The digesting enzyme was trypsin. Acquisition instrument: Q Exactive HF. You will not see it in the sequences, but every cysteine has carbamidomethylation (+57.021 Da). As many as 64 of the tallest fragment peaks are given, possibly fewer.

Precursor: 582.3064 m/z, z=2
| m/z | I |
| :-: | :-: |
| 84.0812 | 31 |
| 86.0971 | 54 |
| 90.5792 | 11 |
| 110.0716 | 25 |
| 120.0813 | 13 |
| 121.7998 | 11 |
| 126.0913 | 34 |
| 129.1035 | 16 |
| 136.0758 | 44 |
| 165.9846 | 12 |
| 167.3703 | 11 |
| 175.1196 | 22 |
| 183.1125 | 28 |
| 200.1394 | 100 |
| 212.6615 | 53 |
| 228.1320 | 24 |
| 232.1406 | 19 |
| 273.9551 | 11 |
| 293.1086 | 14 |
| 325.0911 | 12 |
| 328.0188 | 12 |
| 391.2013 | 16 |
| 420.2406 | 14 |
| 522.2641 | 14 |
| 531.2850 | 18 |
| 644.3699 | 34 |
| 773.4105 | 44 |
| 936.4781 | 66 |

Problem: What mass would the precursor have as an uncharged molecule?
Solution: Taking the proton mass 1.00728 off the m/z and then multiplying by 2 gives 1162.598 Da.

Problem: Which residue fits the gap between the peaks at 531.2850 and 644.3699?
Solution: With a residue mass of 113.0841, leucine or isoleucine (L/I) matches the gap of 113.0849.

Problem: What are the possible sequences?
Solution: NLYELK[Acetyl]EGR [almost certain, 99%]

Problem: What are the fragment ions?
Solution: {"86.0971": "imm L/I", "126.0913": "imm K(ac)-17", "136.0758": "imm Y", "175.1196": "y1", "200.1394": "a2", "228.1320": "b2", "232.1406": "y2", "391.2013": "b3", "531.2850": "y4", "644.3699": "y5", "773.4105": "y6", "936.4781": "y7"}

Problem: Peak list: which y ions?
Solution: y1, y2, y4, y5, y6 and y7.

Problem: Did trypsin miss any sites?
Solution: None.